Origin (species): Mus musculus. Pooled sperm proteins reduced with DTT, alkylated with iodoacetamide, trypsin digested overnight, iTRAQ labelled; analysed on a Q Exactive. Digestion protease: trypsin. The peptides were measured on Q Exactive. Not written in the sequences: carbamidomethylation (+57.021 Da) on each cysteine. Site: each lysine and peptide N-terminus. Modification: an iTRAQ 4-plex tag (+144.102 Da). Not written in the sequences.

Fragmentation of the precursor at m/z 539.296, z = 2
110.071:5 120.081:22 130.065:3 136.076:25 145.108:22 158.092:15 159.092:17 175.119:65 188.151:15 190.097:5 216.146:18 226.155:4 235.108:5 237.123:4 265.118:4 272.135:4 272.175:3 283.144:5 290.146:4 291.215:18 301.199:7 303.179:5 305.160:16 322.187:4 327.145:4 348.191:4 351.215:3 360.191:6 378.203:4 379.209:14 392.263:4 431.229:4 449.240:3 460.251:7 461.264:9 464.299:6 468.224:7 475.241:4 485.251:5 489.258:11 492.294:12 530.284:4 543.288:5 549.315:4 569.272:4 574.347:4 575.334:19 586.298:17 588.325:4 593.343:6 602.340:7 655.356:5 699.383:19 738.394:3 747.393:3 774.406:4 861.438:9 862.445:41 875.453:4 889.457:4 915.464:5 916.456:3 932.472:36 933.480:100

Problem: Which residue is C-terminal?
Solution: The residue is arginine (R).

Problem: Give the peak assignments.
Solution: 120.081 is Imm-F | 136.076 is Imm-Y | 145.108 is cleaved tag | 158.092 is y1-NH3 | 175.119 is y1 | 188.151 is a1 | 216.146 is b1 | 237.123 is internal TY-CO | 265.118 is internal TY | 305.160 is y2-NH3 | 322.187 is y2 | 351.215 is a2 | 360.191 is internal YLT-H2O | 378.203 is internal YLT | 379.209 is b2 | 464.299 is a3 | 468.224 is y3-NH3 | 485.251 is y3 | 492.294 is b3 | 569.272 is y4-NH3 | 575.334 is b4-H2O | 586.298 is y4 | 593.343 is b4 | 699.383 is y5 | 738.394 is b5-H2O | 862.445 is y6

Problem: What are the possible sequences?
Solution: AYLTYFR (confident, 99%)

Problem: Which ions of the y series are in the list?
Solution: y1, y2, y3, y4, y5 and y6.

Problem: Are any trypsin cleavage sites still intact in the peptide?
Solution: There are none.

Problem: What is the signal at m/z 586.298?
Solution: m/z 586.298: y4, the last 4 residues (TYFR), charge 1+.